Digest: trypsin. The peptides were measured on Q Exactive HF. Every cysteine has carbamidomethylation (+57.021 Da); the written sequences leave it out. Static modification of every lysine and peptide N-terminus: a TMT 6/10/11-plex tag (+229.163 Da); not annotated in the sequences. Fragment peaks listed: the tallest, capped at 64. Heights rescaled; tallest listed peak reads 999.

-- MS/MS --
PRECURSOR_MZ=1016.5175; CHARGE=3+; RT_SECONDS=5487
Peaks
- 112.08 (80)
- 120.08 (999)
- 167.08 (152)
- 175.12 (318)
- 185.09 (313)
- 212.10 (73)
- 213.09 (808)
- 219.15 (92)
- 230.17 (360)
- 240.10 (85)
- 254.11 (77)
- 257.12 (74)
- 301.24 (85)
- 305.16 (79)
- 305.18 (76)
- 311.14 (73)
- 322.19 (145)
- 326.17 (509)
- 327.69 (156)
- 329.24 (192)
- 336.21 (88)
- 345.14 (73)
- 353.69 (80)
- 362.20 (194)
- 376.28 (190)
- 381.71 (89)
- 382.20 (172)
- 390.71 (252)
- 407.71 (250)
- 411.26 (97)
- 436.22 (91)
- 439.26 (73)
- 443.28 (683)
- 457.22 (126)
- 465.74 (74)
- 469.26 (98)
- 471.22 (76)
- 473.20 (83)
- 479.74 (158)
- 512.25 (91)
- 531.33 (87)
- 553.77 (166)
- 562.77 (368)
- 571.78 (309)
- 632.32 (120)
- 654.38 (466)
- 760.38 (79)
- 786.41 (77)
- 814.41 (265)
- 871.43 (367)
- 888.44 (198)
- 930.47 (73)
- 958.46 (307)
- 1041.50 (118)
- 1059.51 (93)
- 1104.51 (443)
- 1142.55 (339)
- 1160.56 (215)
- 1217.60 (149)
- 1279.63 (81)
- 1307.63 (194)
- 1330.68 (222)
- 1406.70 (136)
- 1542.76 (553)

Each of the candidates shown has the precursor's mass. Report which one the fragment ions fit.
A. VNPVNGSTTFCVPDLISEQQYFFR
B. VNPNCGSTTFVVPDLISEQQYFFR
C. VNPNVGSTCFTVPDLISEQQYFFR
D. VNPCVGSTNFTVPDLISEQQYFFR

B, sequence VNPNCGSTTFVVPDLISEQQYFFR. b and y ions that find a matching peak: 13 for A, 20 for B, 14 for C and 13 for D.

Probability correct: 99%
Explained peaks: 120.08 [imm. F], 213.09 [int(PD)], 443.28 [b2], 1542.76 [y12], 326.17 [int(PDL)], 654.38 [b4], 1104.51 [y8], 871.43 [b6], 230.17 [whole tag], 1142.55 [b9-H2O], 175.12 [y1], 185.09 [int(PD-CO)], 958.46 [b7], 814.41 [b5], 1330.68 [y10], 1160.56 [b9], 888.44 [y6], 1307.63 [b10], 329.24 [b1], 1217.60 [y9], 322.19 [y2], 1406.70 [b11], 632.32 [y4], 1041.50 [b8-H2O], 469.26 [y3], 1059.51 [b8], 301.24 [a1], 473.20 [int(SEQQ)], 1279.63 [a10], 760.38 [y5], 305.16 [y2-NH3], 786.41 [a5], 257.12 [int(QQ)], 212.10 [int(NP)], 345.14 [int(SEQ)], 930.47 [a7], 439.26 [int(PDLI)]